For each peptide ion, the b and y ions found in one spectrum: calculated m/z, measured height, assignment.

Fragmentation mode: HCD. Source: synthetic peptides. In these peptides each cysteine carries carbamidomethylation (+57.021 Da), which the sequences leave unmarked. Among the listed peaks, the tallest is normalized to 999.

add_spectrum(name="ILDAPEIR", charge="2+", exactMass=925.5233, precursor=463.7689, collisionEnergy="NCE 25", masses=[227.175, 257.653, 288.203, 342.202, 407.227, 413.239, 514.298, 585.336, 700.362, 813.446], heights=[240, 10, 50, 100, 20, 20, 210, 220, 999, 190], ion=["b2", "y4²⁺", "y2", "b3", "y7²⁺", "b4", "y4", "y5", "y6", "y7"])

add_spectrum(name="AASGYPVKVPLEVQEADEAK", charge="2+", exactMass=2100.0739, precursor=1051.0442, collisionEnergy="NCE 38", masses=[143.081, 147.113, 218.150, 230.114, 287.135, 347.193, 450.198, 462.219, 533.257, 547.251, 606.835, 614.806, 646.320, 662.299, 774.414, 790.358, 873.483, 889.426, 1018.469, 1083.620, 1131.553, 1212.662, 1228.606, 1311.731, 1327.674, 1455.769, 1554.837, 1651.890], heights=[190, 230, 400, 80, 210, 180, 290, 260, 320, 100, 10, 50, 90, 270, 70, 210, 370, 270, 140, 10, 50, 90, 999, 20, 160, 90, 10, 80], ion=["b2", "y1", "y2", "b3", "b4", "y3", "b5", "y4", "y5", "b6", "b12²⁺", "y11²⁺", "b7", "y6", "b8", "y7", "b9", "y8", "y9", "b11", "y10", "b12", "y11", "b13", "y12", "y13", "y14", "y15"])

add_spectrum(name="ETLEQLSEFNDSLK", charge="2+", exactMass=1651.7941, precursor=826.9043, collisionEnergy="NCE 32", masses=[147.113, 231.098, 260.197, 344.182, 347.229, 462.256, 473.224, 576.299, 601.283, 714.367, 723.367, 762.383, 852.410, 939.442, 1052.526, 1077.510, 1180.584, 1309.627, 1422.711], heights=[110, 180, 60, 110, 160, 110, 100, 170, 60, 50, 320, 10, 210, 999, 539, 10, 250, 250, 60], ion=["y1", "b2", "y2", "b3", "y3", "y4", "b4", "y5", "b5", "b6", "y6", "y13²⁺", "y7", "y8", "y9", "b9", "y10", "y11", "y12"])

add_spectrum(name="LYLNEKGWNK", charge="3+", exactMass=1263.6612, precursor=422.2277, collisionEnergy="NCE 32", masses=[147.113, 261.156, 277.155, 438.222, 447.235, 494.764, 504.257, 576.296, 632.352, 761.394, 875.437, 988.521], heights=[481, 407, 518, 518, 111, 814, 851, 370, 481, 444, 999, 185], ion=["y1", "y2", "b2", "y7²⁺", "y3", "y8²⁺", "y4", "y9²⁺", "y5", "y6", "y7", "y8"])